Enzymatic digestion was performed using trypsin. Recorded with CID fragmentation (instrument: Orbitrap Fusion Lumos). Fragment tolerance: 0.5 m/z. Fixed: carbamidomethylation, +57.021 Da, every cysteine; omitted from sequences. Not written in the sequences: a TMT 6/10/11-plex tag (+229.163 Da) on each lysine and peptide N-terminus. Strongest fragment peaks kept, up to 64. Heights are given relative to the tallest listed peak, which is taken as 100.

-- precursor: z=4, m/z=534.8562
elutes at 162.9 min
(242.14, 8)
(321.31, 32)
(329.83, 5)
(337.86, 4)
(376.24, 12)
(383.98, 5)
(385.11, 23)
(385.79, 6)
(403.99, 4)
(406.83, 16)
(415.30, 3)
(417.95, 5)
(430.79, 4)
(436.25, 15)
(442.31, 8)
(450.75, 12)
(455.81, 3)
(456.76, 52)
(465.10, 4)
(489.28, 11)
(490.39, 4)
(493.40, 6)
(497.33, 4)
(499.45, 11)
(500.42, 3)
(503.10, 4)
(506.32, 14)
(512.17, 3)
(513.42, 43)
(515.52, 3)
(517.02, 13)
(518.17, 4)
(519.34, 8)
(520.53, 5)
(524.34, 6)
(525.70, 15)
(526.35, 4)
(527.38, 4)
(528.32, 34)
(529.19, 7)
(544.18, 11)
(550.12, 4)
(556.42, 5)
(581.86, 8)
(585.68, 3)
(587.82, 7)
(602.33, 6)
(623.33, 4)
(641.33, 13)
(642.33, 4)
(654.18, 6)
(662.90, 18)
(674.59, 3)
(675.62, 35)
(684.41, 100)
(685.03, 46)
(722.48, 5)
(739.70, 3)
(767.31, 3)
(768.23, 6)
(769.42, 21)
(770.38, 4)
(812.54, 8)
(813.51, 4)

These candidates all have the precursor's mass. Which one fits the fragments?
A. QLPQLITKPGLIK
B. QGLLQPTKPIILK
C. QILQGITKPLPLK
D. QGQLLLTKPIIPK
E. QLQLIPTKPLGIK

Choice B, QGLLQPTKPIILK. Matched ions (b and y): 7 for A, 15 for B, 8 for C, 6 for D and 7 for E.

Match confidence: 99%
Ions assigned: [(684.41, "y8²⁺"), (456.76, "y8³⁺"), (675.62, "y8-H2O²⁺"), (528.32, "b3"), (321.31, "b4²⁺"), (769.42, "b5"), (662.90, "b8²⁺"), (406.83, "y5²⁺"), (641.33, "b4"), (376.24, "y1"), (489.28, "y2"), (499.45, "y9³⁺"), (812.54, "y5"), (529.19, "b3 13C"), (602.33, "y3"), (770.38, "b5 13C"), (490.39, "y2 13C"), (813.51, "y5 13C"), (623.33, "b4-H2O"), (642.33, "b4 13C"), (415.30, "b2")]